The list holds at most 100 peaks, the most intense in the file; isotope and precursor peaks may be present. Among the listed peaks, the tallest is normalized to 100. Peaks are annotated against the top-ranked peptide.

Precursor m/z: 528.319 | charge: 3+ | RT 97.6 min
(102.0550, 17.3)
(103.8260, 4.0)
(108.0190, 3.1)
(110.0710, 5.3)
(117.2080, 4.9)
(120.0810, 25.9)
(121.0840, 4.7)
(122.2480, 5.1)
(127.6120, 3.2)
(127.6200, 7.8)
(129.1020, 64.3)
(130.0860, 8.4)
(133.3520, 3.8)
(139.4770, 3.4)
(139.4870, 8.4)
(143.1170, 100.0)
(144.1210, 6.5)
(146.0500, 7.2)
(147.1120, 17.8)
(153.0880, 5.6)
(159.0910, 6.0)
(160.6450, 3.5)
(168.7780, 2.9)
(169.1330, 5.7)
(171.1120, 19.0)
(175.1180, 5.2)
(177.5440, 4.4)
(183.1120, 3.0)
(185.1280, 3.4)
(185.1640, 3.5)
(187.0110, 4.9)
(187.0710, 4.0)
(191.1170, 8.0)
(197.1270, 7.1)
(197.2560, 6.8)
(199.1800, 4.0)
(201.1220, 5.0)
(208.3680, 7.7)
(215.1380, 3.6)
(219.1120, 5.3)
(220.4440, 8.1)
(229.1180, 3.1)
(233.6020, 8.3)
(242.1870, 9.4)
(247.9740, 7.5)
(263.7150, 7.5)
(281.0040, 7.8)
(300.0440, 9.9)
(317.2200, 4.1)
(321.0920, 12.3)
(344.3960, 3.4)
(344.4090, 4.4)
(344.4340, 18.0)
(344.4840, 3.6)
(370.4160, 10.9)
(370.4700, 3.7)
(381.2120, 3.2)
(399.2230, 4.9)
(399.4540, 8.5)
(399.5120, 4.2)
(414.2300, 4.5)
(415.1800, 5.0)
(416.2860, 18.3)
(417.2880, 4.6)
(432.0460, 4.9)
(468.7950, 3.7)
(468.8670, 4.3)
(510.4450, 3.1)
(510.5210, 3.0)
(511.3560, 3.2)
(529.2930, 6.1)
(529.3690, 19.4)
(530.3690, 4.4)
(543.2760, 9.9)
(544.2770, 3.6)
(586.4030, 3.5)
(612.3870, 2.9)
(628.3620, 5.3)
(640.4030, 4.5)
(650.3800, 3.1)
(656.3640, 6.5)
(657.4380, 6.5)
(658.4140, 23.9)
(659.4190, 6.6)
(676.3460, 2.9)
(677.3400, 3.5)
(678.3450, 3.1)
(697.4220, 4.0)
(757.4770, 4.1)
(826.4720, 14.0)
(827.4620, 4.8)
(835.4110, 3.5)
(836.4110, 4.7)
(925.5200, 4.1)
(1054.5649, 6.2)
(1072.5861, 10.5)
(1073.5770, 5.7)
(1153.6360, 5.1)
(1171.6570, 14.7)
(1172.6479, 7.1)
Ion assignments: 147.1120 = y1 +K, 317.2200 = y3 +GI, 416.2860 = y4 +V, 658.4140 = y6 +EI, 757.4770 = y7 +V, 1072.5861 = y10 +GEE, 1171.6570 = y11 +V, 650.3800 = y12++ +K, 171.1120 = b2 +GI, 511.3560 = b5 +IKV, 697.4220 = b7 +GE, 826.4720 = b8 +E, 925.5200 = b9 +V, 1054.5649 = b10 +E, 129.1020 = y1-H2O, 130.0860 = y1-NH3, 242.1870 = y2-H2O, 640.4030 = y6-H2O, 1153.6360 = y11-H2O, 143.1170 = a2, 399.2230 = internal EIVG, 414.2300 = internal KVGE, 415.1800 = internal VGEE, 102.0550 = immonium E, 144.1210 = a2 13C, 417.2880 = y4 13C, 659.4190 = y6 13C
Top candidate: GIIKVGEEVEIVGIK
Match probability: 99%
Other contenders: -
Theoretical neutral mass: 1581.9342 Da | Matched intensity: 47% | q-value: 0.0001 | Precursor neutral mass: 1581.935 Da

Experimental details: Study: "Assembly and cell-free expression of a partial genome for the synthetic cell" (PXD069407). Conditions of this sample: material: cell-free expression reaction (PURE system); time: 16 h at 37 °C; extract: tryptic digest. Digestion was done with trypsin. Acquired on Q Exactive.